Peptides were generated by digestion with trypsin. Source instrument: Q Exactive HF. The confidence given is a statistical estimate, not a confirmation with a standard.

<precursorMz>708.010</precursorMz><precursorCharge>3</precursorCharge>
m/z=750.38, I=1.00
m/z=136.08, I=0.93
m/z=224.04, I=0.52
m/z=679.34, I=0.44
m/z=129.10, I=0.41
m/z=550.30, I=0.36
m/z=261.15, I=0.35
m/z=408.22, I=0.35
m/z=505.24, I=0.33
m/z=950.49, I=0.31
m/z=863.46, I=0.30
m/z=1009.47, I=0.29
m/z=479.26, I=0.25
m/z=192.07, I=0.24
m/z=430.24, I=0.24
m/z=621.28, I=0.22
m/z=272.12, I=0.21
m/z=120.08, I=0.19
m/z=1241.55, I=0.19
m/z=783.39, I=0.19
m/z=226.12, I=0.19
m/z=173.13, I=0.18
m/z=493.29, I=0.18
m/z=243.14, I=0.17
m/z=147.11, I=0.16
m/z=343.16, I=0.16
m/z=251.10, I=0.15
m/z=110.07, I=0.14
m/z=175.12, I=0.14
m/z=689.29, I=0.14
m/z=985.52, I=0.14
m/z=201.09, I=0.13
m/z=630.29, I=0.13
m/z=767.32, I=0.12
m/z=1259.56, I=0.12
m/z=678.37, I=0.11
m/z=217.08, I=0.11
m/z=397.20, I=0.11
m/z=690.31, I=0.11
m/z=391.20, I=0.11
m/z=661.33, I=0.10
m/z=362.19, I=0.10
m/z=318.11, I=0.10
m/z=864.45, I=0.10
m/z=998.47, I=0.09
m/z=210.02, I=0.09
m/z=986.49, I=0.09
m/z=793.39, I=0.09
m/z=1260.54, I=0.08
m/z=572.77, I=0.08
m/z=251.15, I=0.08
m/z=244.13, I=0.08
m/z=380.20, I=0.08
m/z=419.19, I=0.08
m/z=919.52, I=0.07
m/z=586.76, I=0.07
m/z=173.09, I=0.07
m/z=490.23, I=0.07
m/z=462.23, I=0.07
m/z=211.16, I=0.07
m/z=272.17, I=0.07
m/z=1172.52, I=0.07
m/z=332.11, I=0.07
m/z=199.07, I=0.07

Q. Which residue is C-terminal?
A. Residue: lysine (K).

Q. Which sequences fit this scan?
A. NKHINADTDYSIAEAAFNK (confident, 99%)

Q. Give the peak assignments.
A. 147.11 (y1), 261.15 (y2), 408.22 (y3), 479.26 (y4), 550.30 (y5), 679.34 (y6), 750.38 (y7), 863.46 (y8), 950.49 (y9), 243.14 (b2), 380.20 (b3), 493.29 (b4), 678.37 (b6), 793.39 (b7), 397.20 (b7^2), 1009.47 (b9), 505.24 (b9^2), 586.76 (b10^2), 1259.56 (b11), 630.29 (b11^2), 129.10 (y1-H2O), 244.13 (y2-NH3), 391.20 (y3-NH3), 462.23 (y4-NH3), 661.33 (y6-H2O), 226.12 (b2-NH3), 362.19 (b3-H2O), 1241.55 (b11-H2O), 621.28 (b11-H2O^2), 173.09 (int. AE-CO), 199.07 (int. DT-H2O), 201.09 (int. AE), 217.08 (int. DT), 251.10 (int. YS), 251.15 (int. HI), 272.12 (int. AEA), 332.11 (int. DTD), 419.19 (int. EAAF), 110.07 (imm. H), 120.08 (imm. F), 136.08 (imm. Y)